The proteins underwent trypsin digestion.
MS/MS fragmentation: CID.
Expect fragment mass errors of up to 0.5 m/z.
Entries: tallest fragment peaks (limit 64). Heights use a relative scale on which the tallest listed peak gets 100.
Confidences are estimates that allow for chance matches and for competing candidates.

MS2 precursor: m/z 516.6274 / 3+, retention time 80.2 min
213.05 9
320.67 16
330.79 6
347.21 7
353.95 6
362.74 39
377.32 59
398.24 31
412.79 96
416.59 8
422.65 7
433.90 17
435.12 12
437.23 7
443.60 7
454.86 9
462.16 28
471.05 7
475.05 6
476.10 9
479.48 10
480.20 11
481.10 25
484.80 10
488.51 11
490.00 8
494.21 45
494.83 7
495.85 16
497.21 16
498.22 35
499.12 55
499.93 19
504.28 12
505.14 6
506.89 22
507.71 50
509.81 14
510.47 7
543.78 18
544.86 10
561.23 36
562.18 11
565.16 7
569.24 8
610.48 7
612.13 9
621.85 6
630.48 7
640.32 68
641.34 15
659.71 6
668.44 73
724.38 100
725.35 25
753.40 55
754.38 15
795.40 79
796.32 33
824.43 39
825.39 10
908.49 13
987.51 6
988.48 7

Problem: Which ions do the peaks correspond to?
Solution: 724.38 is y6, 412.79 is b8++, 795.40 is y7, 668.44 is y12++, 640.32 is b6, 377.32 is b7++, 753.40 is b7, 494.21 is b9++, 362.74 is y6++, 824.43 is b8, 561.23 is y5, 796.32 is y7 isotope, 398.24 is y7++, 462.16 is y4, 725.35 is y6 isotope, 543.78 is b10++, 320.67 is b6++, 754.38 is b7 isotope, 641.34 is b6 isotope, 908.49 is y8, 562.18 is y5 isotope, 825.39 is b8 isotope, 213.05 is b2, 454.86 is y8++, 612.13 is y11++, 569.24 is b5, 347.21 is y3, 987.51 is b9

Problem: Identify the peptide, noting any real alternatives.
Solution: IVIDQALAYVDSLK (0.99)

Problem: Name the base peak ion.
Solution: At m/z 724.38: y6, corresponding to the last 6 residues (YVDSLK), charge 1+.

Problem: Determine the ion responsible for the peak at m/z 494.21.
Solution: The peak at m/z 494.21 is b9++: the first 9 residues (IVIDQALAY), charge 2+.

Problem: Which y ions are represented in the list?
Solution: y3, y4, y5, y6, y7, y8, y11 and y12.

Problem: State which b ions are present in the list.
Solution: b2, b5, b6, b7, b8, b9 and b10.